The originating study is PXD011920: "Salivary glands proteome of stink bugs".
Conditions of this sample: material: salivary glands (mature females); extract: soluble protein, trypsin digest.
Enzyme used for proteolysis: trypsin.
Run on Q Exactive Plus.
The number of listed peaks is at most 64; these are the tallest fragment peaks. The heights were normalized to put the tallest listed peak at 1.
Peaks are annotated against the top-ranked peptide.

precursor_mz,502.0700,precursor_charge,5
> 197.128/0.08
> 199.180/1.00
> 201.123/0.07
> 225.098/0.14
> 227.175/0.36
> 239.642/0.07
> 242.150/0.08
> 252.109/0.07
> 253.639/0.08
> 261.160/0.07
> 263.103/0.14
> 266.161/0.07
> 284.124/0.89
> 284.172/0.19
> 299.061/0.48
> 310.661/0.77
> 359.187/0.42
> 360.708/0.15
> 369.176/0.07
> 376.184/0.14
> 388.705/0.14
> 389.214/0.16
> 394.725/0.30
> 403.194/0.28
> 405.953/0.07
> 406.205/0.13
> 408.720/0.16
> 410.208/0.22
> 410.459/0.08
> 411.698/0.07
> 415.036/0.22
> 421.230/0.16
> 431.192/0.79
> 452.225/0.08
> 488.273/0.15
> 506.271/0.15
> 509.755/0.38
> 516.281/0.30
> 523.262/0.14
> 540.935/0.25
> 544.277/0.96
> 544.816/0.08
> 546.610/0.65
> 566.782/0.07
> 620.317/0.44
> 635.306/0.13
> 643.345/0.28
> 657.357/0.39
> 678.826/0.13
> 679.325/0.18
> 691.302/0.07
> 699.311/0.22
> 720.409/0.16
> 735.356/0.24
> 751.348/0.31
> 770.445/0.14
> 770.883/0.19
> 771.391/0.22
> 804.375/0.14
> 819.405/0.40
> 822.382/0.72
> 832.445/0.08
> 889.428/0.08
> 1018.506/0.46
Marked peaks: 284.172 y2 +HK, 421.230 y3 +H, 1018.506 y9, 509.755 y9^2, 566.782 y10^2 +N, 635.306 y11^2 +H, 678.826 y12^2 +S, 770.883 y14^2 +AI, 819.405 y15^2 +P, 546.610 y15^3, 227.175 b2 +LI, 657.357 b6, 770.445 b7 +I, 266.161 y2-H2O, 452.225 y8-H2O^2, 199.180 a2, 284.124 int PAD, 376.184 int DFI, 431.192 int PADF, 506.271 int PAISH, 544.277 int PADFI, 620.317 int PAISHN, 643.345 int PADFIV, 679.325 y12^2 iso1, 771.391 y14^2 iso1
Suggested sequence: LIPADFIVPAISHNPISGNEHHK (very high)
Modifications: none | Cleavages seen: 11 of 22 | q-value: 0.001 | Measured neutral mass: 2505.314 Da | Order not fixed by the main ion series: P3-F6, A10-I11, P15-E20, H22-K23